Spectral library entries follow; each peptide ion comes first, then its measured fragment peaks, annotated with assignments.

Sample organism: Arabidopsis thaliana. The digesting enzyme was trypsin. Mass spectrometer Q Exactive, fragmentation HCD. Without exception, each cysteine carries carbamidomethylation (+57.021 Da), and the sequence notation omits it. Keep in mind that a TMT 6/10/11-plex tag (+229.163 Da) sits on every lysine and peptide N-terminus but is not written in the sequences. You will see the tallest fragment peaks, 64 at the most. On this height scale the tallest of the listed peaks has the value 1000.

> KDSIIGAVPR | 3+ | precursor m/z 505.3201
1. 140.082	62
2. 158.092	69 = y1-NH3
3. 173.447	46
4. 175.119	174 = y1
5. 212.139	35
6. 230.171	133 = cleaved tag
7. 255.145	414 = y2-NH3
8. 272.171	165 = y2
9. 280.219	68
10. 294.217	39 = b1++
11. 302.729	30
12. 303.223	25
13. 315.739	100
14. 351.231	53
15. 351.730	673 = b2++
16. 354.213	29 = y3-NH3
17. 371.237	27 = y3
18. 381.250	50
19. 394.747	33
20. 395.246	289 = b3++
21. 437.288	27
22. 437.791	323
23. 442.274	33 = y4
24. 451.290	43
25. 451.789	270 = b4++
26. 494.336	66
27. 495.316	32
28. 499.300	375 = y5
29. 499.651	52
30. 508.331	129 = b5++
31. 536.340	34
32. 536.841	448 = b6++
33. 544.330	35
34. 545.326	49
35. 548.338	35
36. 558.362	142
37. 571.857	63
38. 572.359	592 = b7++
39. 607.899	51
40. 612.383	277 = y6
41. 621.893	216 = b8++
42. 642.894	76
43. 669.906	53
44. 670.407	72
45. 678.414	363
46. 678.914	1000
47. 693.910	38
48. 717.445	25
49. 725.463	60 = y7
50. 789.487	27 = b3
51. 812.498	424 = y8
52. 902.570	33 = b4
53. 927.524	95 = y9
54. 986.588	35
55. 988.592	26
56. 1072.669	25 = b6
57. 1085.661	25
58. 1086.670	29
59. 1087.661	32
60. 1143.703	54 = b7
61. 1197.681	50
62. 1199.694	111
63. 1203.706	60
64. 1205.713	50
Confidence: 0.99

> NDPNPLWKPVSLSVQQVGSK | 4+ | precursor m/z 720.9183
1. 120.080	91
2. 159.090	100 = W immonium
3. 173.445	297
4. 173.465	192
5. 197.126	89 = internal PV
6. 230.170	428 = cleaved tag
7. 248.180	230
8. 261.120	90
9. 329.239	134
10. 351.222	120
11. 376.275	494 = y1
12. 407.884	67
13. 459.239	329 = b2
14. 463.310	144 = y2
15. 473.330	512
16. 505.316	169
17. 520.329	1000 = y3
18. 523.343	82
19. 544.343	119 = internal WK
20. 573.355	156
21. 617.841	68
22. 619.398	251 = y4
23. 631.433	125
24. 643.850	120
25. 646.328	82
26. 661.416	71
27. 670.334	499 = b4
28. 685.669	88
29. 695.330	87
30. 698.416	68
31. 700.382	80
32. 701.426	75
33. 711.396	73
34. 711.898	105
35. 712.411	689 = b8++
36. 730.427	94 = y5-NH3
37. 747.451	156 = y5
38. 784.975	114
39. 810.353	100
40. 810.960	79
41. 821.472	96
42. 835.461	112
43. 839.442	91
44. 850.945	98
45. 854.487	131
46. 880.481	99 = b6
47. 936.509	82
48. 945.034	126 = b13-H2O++
49. 950.510	67
50. 954.052	246 = b13++
51. 954.531	304
52. 994.571	156 = b14-H2O++
53. 1002.551	83
54. 1003.565	162 = b14++
55. 1051.540	116
56. 1067.598	247 = b15++
57. 1070.552	70
58. 1131.637	117 = b16++
59. 1133.891	81
60. 1180.599	93
61. 1283.675	117
62. 1285.675	111
63. 1309.613	68
64. 1926.572	92
Confidence: 0.99

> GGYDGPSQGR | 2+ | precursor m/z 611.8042
1. 136.075	134 = Y immonium
2. 155.081	45
3. 157.097	210
4. 158.091	75 = y1-NH3
5. 173.455	62
6. 175.119	148 = y1
7. 184.071	126
8. 185.092	120
9. 230.170	171 = cleaved tag
10. 241.093	42
11. 242.113	47 = internal GPS
12. 248.180	415
13. 299.061	47
14. 299.137	47
15. 303.177	76
16. 326.144	42
17. 344.215	44 = b2
18. 355.070	96
19. 356.071	97
20. 357.068	89
21. 413.177	65
22. 460.227	86
23. 479.280	39 = a3
24. 507.277	73 = b3
25. 544.281	40 = y5
26. 555.274	73
27. 563.267	39
28. 576.273	58
29. 581.938	56
30. 582.275	164
31. 582.608	53
32. 584.282	102 = y6-NH3
33. 584.792	72
34. 601.305	1000 = y6
35. 602.797	77 = p-H2O++
36. 603.302	110 = p-H2O++ 13C
37. 622.303	717 = b4
38. 627.802	53
39. 628.305	137
40. 679.324	259 = b5
41. 710.333	68
42. 738.350	53
43. 738.847	75
44. 766.859	85
45. 767.359	117
46. 795.370	126
47. 795.872	243
48. 823.879	116
49. 824.381	260
50. 835.412	45 = a7
51. 845.385	41 = b7-H2O
52. 852.389	66
53. 852.892	103
54. 863.412	90 = b7
55. 864.401	43
56. 936.422	46 = y9
57. 991.467	56 = b8
58. 993.441	91
59. 1008.427	40
60. 1047.458	39
61. 1048.469	79
62. 1050.462	42
63. 1064.477	168
64. 1065.477	391
Confidence: 0.99